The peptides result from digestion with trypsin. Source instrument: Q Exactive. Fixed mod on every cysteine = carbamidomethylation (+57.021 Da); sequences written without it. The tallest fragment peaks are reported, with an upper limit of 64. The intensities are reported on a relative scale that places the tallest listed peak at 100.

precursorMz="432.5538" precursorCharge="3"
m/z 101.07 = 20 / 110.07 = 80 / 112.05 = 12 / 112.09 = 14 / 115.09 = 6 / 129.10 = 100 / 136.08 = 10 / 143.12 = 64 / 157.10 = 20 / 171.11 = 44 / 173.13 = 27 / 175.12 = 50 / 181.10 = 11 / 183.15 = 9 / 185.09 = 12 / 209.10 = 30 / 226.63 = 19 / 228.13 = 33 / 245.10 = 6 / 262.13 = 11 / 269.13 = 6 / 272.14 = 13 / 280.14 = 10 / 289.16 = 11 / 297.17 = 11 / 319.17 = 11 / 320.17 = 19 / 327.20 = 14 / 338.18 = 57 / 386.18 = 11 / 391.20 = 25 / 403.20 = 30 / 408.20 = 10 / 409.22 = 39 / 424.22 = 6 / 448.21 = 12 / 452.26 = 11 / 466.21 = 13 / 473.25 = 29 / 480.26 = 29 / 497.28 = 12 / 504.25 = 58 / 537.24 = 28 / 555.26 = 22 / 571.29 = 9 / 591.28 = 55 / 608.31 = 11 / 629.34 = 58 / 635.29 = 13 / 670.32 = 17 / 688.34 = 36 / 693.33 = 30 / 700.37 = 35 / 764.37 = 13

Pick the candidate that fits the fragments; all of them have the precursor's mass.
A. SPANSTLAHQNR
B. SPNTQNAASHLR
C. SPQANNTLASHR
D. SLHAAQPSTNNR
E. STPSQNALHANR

Answer D: SLHAAQPSTNNR.

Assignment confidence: 99%
Fragment matches:
101.07,Q immonium
110.07,H immonium
112.09,R-NH3 immonium
157.10,int. PS-CO
173.13,a2
175.12,y1
185.09,int. PS
209.10,int. HA
272.14,y2-NH3
280.14,int. HAA
289.16,y2
320.17,b3-H2O
338.18,b3
386.18,y3-NH3
403.20,y3
408.20,int. HAAQ
409.22,b4
452.26,a5
480.26,b5
504.25,y4
591.28,y5
608.31,b6
670.32,y6-H2O
688.34,y6